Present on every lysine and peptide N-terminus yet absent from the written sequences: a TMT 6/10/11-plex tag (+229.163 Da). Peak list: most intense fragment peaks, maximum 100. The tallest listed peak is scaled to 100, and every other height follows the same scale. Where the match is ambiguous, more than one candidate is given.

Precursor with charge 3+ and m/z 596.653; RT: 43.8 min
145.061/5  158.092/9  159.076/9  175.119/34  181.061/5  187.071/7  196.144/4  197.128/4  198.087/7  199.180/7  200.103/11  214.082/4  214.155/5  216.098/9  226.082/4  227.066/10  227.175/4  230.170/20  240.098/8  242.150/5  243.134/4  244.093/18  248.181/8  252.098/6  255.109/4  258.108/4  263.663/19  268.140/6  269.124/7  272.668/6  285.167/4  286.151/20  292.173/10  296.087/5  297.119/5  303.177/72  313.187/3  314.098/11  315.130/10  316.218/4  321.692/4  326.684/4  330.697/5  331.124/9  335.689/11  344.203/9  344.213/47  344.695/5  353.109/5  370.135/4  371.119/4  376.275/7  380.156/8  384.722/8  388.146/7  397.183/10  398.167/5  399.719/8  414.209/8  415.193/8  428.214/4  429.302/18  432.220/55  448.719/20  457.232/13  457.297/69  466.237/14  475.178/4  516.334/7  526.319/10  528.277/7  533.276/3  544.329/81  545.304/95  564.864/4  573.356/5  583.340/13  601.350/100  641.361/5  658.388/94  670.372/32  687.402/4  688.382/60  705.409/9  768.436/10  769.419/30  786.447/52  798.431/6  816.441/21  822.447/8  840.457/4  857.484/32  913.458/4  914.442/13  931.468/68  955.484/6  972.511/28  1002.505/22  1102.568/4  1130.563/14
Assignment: NLSGSQDAQLIEQR - near certain
Mods: only the fixed ones
Theoretical neutral mass: 1786.9376 Da
Matched intensity: 82%
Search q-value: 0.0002
Source protein: Uncharacterized protein, isoform C (Dmel\CG14434, X2JAQ5)
Residues: 62-75
Observed mass: 1786.937 Da
Fragment annotation:
601.350	b4
545.304	y4
658.388	y5
544.329	b3
303.177	y2
457.297	b2
931.468	b7
688.382	b5
432.220	y3
786.447	y6
344.213	b1
175.119	y1
670.372	b5-H2O
857.484	y7
769.419	y6-NH3
972.511	y8
1002.505	b8
816.441	b6
286.151	y2-NH3
230.170	intact tag
429.302	a2
244.093	int. QD
1130.563	b9
583.340	b4-H2O
914.442	b7-NH3
200.103	int. AQ
526.319	b3-H2O
768.436	y6-H2O
315.130	int. QDA
331.124	int. SQD
159.076	int. DA-CO
158.092	y1-NH3
216.098	int. SQ
415.193	y3-NH3
414.209	y3-H2O
384.722	y6-H2O++
240.098	int. EQ-H2O
199.180	int. LI-CO
198.087	int. SQ-H2O
528.277	y4-NH3
187.071	int. DA
516.334	a3
388.146	int. GSQD
798.431	b6-H2O
955.484	y8-NH3
242.150	int. QL
573.356	a4
214.155	int. QL-CO
641.361	y5-NH3
145.061	int. SG
840.457	y7-NH3
316.218	a1
913.458	b7-H2O
243.134	int. IE
227.175	int. LI
1102.568	a9
258.108	int. EQ
428.214	int. DAQL
285.167	y2-H2O
313.187	int. AQL

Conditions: Derived from Drosophila melanogaster. Conditions of this sample: run type: fraction series; strain: w1118; material: thorax (skeletal muscle), male; mixed conditions: age 1 week and 8 weeks; fraction: 9. Digest: trypsin. Mass spectrometer Orbitrap Fusion, fragmentation HCD.